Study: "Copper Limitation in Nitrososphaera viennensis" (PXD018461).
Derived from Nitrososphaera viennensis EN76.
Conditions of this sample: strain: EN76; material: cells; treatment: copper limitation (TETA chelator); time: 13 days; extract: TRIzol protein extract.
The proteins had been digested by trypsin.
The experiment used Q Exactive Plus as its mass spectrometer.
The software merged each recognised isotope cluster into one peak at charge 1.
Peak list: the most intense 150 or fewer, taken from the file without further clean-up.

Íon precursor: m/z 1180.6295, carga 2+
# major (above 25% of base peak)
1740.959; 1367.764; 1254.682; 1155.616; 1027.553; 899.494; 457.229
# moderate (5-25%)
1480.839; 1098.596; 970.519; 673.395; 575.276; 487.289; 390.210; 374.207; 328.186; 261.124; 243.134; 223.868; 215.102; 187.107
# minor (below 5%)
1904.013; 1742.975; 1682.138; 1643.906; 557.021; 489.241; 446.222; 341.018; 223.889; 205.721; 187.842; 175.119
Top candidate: DVLEYPYILVGAGAPEGLLSQR
P(correct): 0.99
Modified residues: none
Theoretical neutral mass: 2359.2424 Da
Precursor error: +0.9 ppm
Intensity explained: 92%
Bond coverage: 15 of 21
From protein: Archaeal thermosome subunit (ths2, A0A060HGQ0)
Labelled peaks: y1 (175.119), a2 (187.107), b2 (215.102), internal-LE (243.134), internal-YP (261.124), b3 (328.186), internal-PYI (374.207), y3 (390.210), b4 (457.229), internal-PYIL (487.289), y6 (673.395), y8 (899.494), y10 (1027.553), y11 (1098.596), y12 (1155.616), y13 (1254.682), y14 (1367.764), y15 (1480.839), y16 (1643.906), y17 (1740.959), y18 (1904.013)